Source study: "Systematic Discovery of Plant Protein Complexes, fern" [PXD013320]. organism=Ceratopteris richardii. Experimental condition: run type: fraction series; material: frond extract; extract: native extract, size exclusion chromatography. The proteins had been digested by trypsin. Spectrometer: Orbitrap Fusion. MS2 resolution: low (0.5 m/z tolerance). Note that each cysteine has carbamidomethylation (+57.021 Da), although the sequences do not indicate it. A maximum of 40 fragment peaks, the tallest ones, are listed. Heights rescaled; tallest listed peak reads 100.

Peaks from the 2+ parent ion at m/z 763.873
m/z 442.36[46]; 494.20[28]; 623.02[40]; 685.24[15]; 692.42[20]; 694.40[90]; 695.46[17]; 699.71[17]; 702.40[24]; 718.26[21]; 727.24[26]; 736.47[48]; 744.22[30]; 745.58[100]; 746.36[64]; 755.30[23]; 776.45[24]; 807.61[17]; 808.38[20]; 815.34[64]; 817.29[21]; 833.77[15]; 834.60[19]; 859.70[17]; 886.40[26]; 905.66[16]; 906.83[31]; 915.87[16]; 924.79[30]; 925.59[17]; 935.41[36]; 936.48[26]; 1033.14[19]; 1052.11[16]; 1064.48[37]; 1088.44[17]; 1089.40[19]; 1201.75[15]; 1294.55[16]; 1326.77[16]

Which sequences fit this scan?
* EADFEQIAEFLSK (0.99)

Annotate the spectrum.
494.20 (y4), 623.02 (y5), 694.40 (y6), 807.61 (y7), 935.41 (y8), 1064.48 (y9), 1326.77 (y11), 1033.14 (b9), 815.34 (b7-H2O), 886.40 (b8-H2O), 695.46 (y6 13C), 936.48 (y8 13C)

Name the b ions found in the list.
b9.

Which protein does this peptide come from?
Serine hydroxymethyltransferase (KP509_35G055800, A0A8T2QGI2), residues 404 to 416; it is shared, with other genes numbering 1.